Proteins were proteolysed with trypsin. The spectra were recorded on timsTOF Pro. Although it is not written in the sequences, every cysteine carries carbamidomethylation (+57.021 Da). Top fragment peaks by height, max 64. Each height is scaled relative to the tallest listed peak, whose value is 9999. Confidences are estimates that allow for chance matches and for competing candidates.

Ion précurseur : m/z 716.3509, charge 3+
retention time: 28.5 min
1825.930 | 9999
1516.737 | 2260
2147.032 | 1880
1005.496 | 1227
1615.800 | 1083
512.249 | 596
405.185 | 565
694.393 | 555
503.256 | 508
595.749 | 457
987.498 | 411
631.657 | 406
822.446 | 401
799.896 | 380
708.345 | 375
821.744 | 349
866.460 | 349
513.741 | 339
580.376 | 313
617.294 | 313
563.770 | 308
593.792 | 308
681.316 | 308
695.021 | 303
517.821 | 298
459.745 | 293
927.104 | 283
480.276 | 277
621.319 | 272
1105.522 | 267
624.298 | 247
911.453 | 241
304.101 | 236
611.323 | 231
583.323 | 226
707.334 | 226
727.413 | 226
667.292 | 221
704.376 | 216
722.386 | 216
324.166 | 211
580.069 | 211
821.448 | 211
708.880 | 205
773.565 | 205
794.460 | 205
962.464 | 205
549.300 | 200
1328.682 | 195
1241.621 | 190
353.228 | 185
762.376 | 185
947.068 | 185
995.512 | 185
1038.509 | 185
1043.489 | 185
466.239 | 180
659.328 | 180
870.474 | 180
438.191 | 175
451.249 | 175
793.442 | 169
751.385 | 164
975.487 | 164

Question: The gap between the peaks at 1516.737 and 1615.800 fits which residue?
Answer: The gap equals 99.063 and corresponds to valine (V), which has a residue mass of 99.068.

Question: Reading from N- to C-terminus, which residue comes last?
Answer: Arginine (R)

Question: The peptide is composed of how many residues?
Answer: 21 amino acid residues.

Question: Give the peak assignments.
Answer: b3-H2O (304.10), int. SHV (324.17), y8++ (405.19), y10++ (503.26), y12++ (621.32), y6 (624.30), y7 (681.32), precursor-CH4SO+++ (695.02), y14++ (708.35), b15++ (762.38), y16-NH3++ (799.90), y10-H2O (987.50), y10 (1005.50), b10 (1043.49), y12 (1241.62), y15 (1516.74), y16 (1615.80), y18 (1825.93), precursor (2147.03)

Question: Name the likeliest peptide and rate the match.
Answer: SSM[Oxidation]PLVTSSHVPVQGSSSSTR
Assignment confidence: secure
Runners-up: none in contention

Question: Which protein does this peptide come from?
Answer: Flocculation protein FLO11-like (LOC113109723, A0A6P6Q6Z3, Carassius auratus), residues 324 to 344.

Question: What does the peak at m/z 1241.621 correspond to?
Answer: m/z 1241.621 = y12; the last 12 residues (HVPVQGSSSSTR), charge 1+.

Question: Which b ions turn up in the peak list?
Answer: b10 and b15.